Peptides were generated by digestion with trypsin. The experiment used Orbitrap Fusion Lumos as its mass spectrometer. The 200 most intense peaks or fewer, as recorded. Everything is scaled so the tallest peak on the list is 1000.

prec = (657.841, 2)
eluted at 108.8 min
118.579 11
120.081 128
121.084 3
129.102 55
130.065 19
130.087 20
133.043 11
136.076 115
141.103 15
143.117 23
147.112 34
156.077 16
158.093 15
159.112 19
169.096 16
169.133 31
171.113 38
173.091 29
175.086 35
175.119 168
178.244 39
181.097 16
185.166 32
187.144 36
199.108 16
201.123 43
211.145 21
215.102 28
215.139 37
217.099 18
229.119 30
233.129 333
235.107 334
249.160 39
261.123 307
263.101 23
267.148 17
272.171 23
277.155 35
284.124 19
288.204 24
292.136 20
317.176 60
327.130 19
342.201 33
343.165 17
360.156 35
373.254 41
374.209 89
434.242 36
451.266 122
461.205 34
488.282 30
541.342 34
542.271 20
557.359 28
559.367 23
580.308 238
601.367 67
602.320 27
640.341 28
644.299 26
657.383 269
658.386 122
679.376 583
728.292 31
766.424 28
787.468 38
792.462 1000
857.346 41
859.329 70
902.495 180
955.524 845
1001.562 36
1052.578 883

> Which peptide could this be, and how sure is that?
{"DFPYLVEYLR": 0.99}

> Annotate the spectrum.
175.119	y1
288.204	y2
451.266	y3
580.308	y4
679.376	y5
792.462	y6
955.524	y7
1052.578	y8
263.101	b2
360.156	b3
158.093	y1-NH3
434.242	y3-NH3
235.107	a2
201.123	int VE-CO
229.119	int VE
233.129	int PY-CO
249.160	int YL-CO
261.123	int PY
277.155	int YL
342.201	int LVE
374.209	int PYL
602.320	int PYLVE
120.081	immonium F
136.076	immonium Y
121.084	immonium F iso1

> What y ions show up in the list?
y1, y2, y3, y4, y5, y6, y7 and y8.

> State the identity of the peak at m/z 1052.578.
It is y8 at m/z 1052.578: the last 8 residues (PYLVEYLR), charge 1+.

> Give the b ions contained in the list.
b2 and b3.

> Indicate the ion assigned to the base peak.
The peak at m/z 792.462 belongs to y6, i.e. the last 6 residues (LVEYLR), charge 1+.